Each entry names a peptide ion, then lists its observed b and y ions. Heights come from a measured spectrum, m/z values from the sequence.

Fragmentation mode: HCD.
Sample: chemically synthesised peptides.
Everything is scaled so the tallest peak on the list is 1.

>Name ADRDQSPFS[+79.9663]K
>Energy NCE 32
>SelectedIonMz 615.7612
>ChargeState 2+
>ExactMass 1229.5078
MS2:
147.11=0.11(y1) 187.07=0.04(b2) 314.11=0.04(y2) 337.15=0.09(b6(2+)) 343.17=0.06(b3) 385.68=0.08(b7(2+)) 458.20=0.26(b4) 459.21=0.02(b8(2+)) 586.26=0.20(b5) 673.29=1.00(b6)
770.34=0.05(b7) 917.41=0.31(b8)

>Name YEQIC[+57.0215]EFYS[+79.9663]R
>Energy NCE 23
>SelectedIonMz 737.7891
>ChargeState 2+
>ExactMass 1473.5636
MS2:
175.12=0.12(y1) 293.11=0.61(b2) 342.12=0.11(y2) 421.17=1.00(b3) 505.18=0.10(y3) 534.26=0.46(b4) 591.74=0.56(y8(2+)) 652.25=0.25(y4) 781.29=0.21(y5) 823.33=0.11(b6)
941.32=1.00(y6) 970.40=0.09(b7) 1054.41=0.54(y7) 1182.46=0.29(y8)

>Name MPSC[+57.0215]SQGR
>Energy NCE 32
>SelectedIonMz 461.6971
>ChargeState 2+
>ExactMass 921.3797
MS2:
175.12=0.02(y1) 229.10=0.05(b2) 232.14=0.03(y2) 304.13=0.02(y5(2+)) 316.13=0.04(b3) 347.65=0.02(y6(2+)) 360.20=0.03(y3) 396.18=1.00(y7(2+)) 447.23=0.18(y4) 607.26=0.27(y5)
694.29=0.86(y6) 791.35=0.65(y7)

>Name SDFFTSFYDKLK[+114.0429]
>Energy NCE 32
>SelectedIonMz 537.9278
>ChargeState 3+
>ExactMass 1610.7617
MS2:
131.08=0.09(y1(2+)) 203.07=0.55(b2) 261.16=0.30(y1) 309.18=0.02(y4(2+)) 350.13=0.36(b3) 374.24=0.27(y2) 390.72=0.07(y5(2+)) 464.25=0.08(y6(2+)) 497.20=0.06(b4) 502.33=0.25(y3)
507.77=0.02(y7(2+)) 558.29=0.05(y8(2+)) 598.25=0.05(b5) 617.36=0.80(y4) 631.82=0.03(y9(2+)) 685.28=0.04(b6) 705.36=0.02(y10(2+)) 780.43=1.00(y5) 927.49=0.43(y6) 1014.53=0.41(y7)
1115.57=0.28(y8) 1262.64=0.02(y9)

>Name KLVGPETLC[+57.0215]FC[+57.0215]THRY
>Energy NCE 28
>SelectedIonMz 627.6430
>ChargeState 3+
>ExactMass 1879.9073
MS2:
182.08=0.19(y1) 238.12=0.03(y3(2+)) 242.19=0.15(b2) 288.65=0.03(y4(2+)) 338.18=0.15(y2) 341.25=0.20(b3) 368.66=0.06(y5(2+)) 398.28=0.06(b4) 442.20=0.15(y6(2+)) 475.24=0.14(y3)
522.21=0.18(y7(2+)) 576.29=0.25(y4) 578.75=0.07(y8(2+)) 624.37=0.05(b6) 629.28=0.08(y9(2+)) 725.42=0.19(b7) 736.32=0.33(y5) 742.33=0.46(y11(2+)) 770.84=1.00(y12(2+)) 820.37=0.91(y13(2+))
838.50=0.15(b8) 876.91=0.42(y14(2+)) 883.39=0.32(y6) 998.53=0.09(b9) 1043.42=0.34(y7) 1156.50=0.09(y8) 1257.55=0.05(y9)